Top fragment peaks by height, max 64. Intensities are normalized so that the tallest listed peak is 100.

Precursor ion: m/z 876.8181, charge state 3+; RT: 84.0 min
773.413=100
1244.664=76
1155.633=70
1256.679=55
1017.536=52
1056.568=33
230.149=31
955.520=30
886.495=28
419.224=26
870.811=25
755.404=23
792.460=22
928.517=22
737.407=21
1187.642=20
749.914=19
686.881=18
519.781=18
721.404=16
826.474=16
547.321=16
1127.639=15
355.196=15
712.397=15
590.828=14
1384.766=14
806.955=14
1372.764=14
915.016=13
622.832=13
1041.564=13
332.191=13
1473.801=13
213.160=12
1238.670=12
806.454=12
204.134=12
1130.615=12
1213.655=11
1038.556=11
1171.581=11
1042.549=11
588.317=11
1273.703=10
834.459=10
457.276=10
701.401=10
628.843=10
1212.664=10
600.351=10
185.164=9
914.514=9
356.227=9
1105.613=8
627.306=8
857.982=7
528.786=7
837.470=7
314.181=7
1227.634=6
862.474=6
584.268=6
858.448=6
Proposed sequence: VLVERSAAETVTKGGIMLPEKSQGK - very strong
Chemical formula: C113H198N32O37S; Theoretical neutral mass: 2627.4316 Da; Precursor error: +0.3 ppm; Intensity explained: 84%; Neutral mass: 2627.432 Da; Residues the ladder does not order: V1-L2, V3-A8, P19-E20, G24-K25
Explained peaks:
- 185.164: a2
- 204.134: y2
- 213.160: b2
- 230.149: internal-TK
- 314.181: y3-H2O
- 332.191: y3
- 355.196: internal-PEK
- 356.227: internal-KGGI
- 419.224: y4
- 519.781: b10-H2O²⁺
- 528.786: b10²⁺
- 547.321: y5
- 622.832: y12²⁺
- 627.306: internal-PEKSQG
- 628.843: b12²⁺
- 686.881: y13²⁺
- 712.397: b14-H2O²⁺
- 721.404: b14²⁺
- 737.407: y14²⁺
- 749.914: b15²⁺
- 755.404: y7-H2O
- 773.413: y7
- 806.454: b16²⁺
- 806.955: b16²⁺ M+1
- 826.474: b8
- 837.470: y16²⁺
- 870.811: p-H2O³⁺
- 886.495: y8
- 928.517: b18²⁺
- 955.520: b9
- 1017.536: y9
- 1038.556: b10-H2O
- 1041.564: b20²⁺
- 1056.568: b10
- 1105.613: b21²⁺
- 1127.639: a11
- 1130.615: y10
- 1155.633: b11
- 1187.642: y11
- 1227.634: y12-NH3
- 1238.670: b12-H2O
- 1244.664: y12
- 1256.679: b12
- 1372.764: y13
- 1384.766: b13
- 1473.801: y14

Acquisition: The study's record names Homo sapiens and Mus musculus. Protease for the digest: trypsin. Data acquired on Q Exactive.